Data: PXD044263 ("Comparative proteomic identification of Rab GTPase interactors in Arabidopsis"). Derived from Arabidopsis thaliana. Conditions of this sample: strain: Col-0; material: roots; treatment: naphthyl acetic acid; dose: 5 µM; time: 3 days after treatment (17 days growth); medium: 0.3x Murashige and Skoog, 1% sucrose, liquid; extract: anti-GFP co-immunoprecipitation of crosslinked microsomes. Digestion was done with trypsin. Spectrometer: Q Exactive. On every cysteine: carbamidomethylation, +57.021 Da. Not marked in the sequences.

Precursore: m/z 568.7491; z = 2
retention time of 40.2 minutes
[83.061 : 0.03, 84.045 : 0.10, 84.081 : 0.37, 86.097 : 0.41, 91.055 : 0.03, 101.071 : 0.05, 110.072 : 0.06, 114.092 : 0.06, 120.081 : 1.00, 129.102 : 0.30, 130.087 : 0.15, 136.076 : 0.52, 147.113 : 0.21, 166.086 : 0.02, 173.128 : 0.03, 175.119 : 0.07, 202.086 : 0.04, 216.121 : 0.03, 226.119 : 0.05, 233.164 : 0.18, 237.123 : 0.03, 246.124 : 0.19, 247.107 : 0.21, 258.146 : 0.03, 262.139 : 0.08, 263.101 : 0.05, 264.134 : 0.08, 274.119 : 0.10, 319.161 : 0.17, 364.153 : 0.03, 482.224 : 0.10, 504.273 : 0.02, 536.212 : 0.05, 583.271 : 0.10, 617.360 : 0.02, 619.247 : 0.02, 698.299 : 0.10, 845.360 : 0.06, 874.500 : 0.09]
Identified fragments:
y1 147.113
y2 262.139
y3 319.161
y4 482.224
y5 583.271
y6 698.299
y7 845.360
y1-18 129.102
y1-17 130.087
b2-18 274.119
b4-18 536.212
a1 101.071
a2 264.134
FD internal 263.101
FDT internal 364.153
imm(Q-17) 84.045
imm(K-17) 84.081
imm(F) 120.081
imm(Y) 136.076
Peptide call: QYFDTYGDK [99%]
Mass error: +1.3 ppm | Explained intensity: 69% | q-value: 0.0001 | Precursor neutral mass: 1135.484 Da | Residues whose order the peaks leave open: Q1-Y2